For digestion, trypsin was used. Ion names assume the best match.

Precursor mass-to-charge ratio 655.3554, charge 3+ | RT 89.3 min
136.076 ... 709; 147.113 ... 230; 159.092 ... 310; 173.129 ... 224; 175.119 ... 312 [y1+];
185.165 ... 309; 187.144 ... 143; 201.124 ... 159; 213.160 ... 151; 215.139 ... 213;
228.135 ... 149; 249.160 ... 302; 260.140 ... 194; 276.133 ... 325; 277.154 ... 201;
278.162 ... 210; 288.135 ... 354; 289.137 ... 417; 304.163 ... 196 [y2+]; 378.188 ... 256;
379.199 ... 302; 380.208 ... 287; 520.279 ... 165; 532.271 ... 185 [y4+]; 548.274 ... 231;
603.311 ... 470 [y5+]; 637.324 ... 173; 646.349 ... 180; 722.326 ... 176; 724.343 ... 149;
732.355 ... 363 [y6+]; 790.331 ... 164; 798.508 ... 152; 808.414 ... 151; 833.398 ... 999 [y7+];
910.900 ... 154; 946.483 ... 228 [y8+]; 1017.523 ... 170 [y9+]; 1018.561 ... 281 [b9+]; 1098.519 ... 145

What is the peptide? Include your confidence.
KFLKPGFEAITEAVEER
Confidence in the match: 0.99

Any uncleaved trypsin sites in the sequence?
Number missed: 1, directly after K1.

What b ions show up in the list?
b9.

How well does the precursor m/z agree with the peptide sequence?
The computed m/z is 655.3544; the error is therefore +1.5 ppm.